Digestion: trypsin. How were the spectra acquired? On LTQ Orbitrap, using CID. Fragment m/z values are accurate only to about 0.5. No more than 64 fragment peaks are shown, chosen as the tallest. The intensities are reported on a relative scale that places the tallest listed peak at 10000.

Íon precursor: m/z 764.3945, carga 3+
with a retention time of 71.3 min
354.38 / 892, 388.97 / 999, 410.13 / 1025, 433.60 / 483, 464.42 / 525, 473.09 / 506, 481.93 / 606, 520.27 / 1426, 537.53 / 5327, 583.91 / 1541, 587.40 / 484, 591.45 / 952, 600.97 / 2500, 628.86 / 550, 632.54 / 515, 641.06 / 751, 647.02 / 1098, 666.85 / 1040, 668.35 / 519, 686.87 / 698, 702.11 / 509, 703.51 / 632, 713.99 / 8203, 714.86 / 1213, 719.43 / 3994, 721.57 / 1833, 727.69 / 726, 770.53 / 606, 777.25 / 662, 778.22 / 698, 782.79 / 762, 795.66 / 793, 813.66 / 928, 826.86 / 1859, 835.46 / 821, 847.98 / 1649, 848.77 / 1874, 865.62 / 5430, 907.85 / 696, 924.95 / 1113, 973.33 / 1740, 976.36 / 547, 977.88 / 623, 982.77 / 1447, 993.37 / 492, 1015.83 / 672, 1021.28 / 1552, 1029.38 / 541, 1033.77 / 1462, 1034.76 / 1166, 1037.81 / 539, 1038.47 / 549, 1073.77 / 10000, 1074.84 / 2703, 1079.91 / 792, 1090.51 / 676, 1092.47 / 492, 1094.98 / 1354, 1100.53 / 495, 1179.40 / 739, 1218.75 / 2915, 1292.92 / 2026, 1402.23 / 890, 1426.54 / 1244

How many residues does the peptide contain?
26 amino acid residues.

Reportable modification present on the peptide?
Modifications to report: none.

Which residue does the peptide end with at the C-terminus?
K = lysine.

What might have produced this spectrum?
AGAKPGGTPGAPAGQPGAEGESVLSK, 99%

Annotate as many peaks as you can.
433.60 is b11²⁺; 464.42 is b6-H2O; 481.93 is b12²⁺; 600.97 is b15-H2O²⁺; 713.99 is y15²⁺; 719.43 is y7; 826.86 is y18²⁺; 865.62 is b11; 973.33 is b23²⁺; 982.77 is y22²⁺; 1033.77 is b13; 1034.76 is b13 iso1; 1037.81 is y23-H2O²⁺; 1073.77 is y11; 1074.84 is y11 iso1; 1090.51 is b14; 1218.75 is b15